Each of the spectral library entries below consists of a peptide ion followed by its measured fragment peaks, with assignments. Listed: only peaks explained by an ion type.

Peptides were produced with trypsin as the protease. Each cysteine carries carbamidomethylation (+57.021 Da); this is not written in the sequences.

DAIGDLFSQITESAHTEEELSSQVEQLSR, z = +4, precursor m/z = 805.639
229.118	6	internal DL
240.097	3	internal EQ-H2O
258.110	3	internal EQ
262.151	25	y2
272.161	4	a3
286.140	26	internal IGD
300.156	18	b3
357.174	6	b4
363.168	4	internal FSQ
375.235	14	y3
421.230	4	y7-H2O(2+)
433.207	4	internal GDLF
472.205	13	b5
503.296	35	y4
585.289	14	b6
614.330	5	y5-H2O
632.337	100	y5
731.406	81	y6
842.435	13	y7-NH3
859.468	21	y7
946.494	24	y8
1033.535	32	y9
1071.509	5	y19-H2O(2+)
1080.506	14	y19(2+)
1128.516	11	b21-H2O(2+)
1244.593	16	y22(2+)
Est. probability: 99%

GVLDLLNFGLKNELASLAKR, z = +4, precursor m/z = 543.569
157.098	28	b2
175.119	21	y1
183.113	12	internal SL-H2O
199.181	11	internal LL-CO
201.124	52	internal SL
227.174	11	internal LL
229.118	59	internal LD
319.140	18	internal NFG
342.201	27	internal LDL
374.251	27	y3
487.332	16	y4
574.366	60	y5
645.403	94	y6
650.389	50	y12(2+)
723.924	24	y13(2+)
758.486	44	y7
772.436	24	y14-NH3(2+)
780.946	100	y14(2+)
837.491	27	y15(2+)
887.530	20	y8
1001.572	75	y9
Est. probability: 99%

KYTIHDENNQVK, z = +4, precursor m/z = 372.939
84.043	18	imm. E-H2O
110.073	13	imm. H
129.101	43	y1-H2O
130.085	47	y1-NH3
147.112	84	y1
246.180	84	y2
357.212	40	y3-NH3
365.214	12	a3
368.688	44	p-NH3(4+)
393.206	17	b3
488.284	12	y4
506.291	15	b4
613.782	15	b10-NH3(2+)
643.349	19	b5
758.389	14	b6
869.406	14	b7-H2O
887.422	59	b7
984.451	32	b8-NH3
1001.465	100	b8
1098.495	30	b9-NH3
1115.529	48	b9
Est. probability: 90%
Could also be: KYTIHDQDNQVK, 5%

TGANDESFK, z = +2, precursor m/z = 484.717
129.064	4	internal GA
129.100	10	y1-H2O
130.083	4	y1-NH3
131.081	9	a2
147.109	16	y1
159.073	40	b2
230.111	17	b3
294.179	10	y2
344.152	5	b4
381.210	30	y3
442.156	9	b5-NH3
446.149	3	internal NDES
459.181	10	b5
492.242	7	y4-H2O
510.256	27	y4
571.194	6	b6-NH3
607.263	6	y5-H2O
625.279	8	y5
658.226	4	b7-NH3
722.298	11	y6-NH3
739.316	63	y6
793.343	4	y7-NH3
810.366	67	y7
850.350	6	y8-NH3
867.375	52	y8
968.426	100	p
Est. probability: 99%

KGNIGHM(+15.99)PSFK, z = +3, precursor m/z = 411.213
86.097	34	imm. L/I
110.072	81	imm. H
120.081	31	imm. F
129.103	100	y1-H2O
130.087	32	y1-NH3
147.113	34	y1
169.097	5	b2-NH3
172.072	5	internal GN
239.638	6	y4(2+)
294.181	10	y2
295.656	5	b6-NH3(2+)
304.170	12	b6(2+)
381.214	6	y3
470.272	10	b5
478.269	48	y4
520.270	7	y10-CH4SO(2+)
552.262	6	y10(2+)
607.334	14	b6
Est. probability: 99%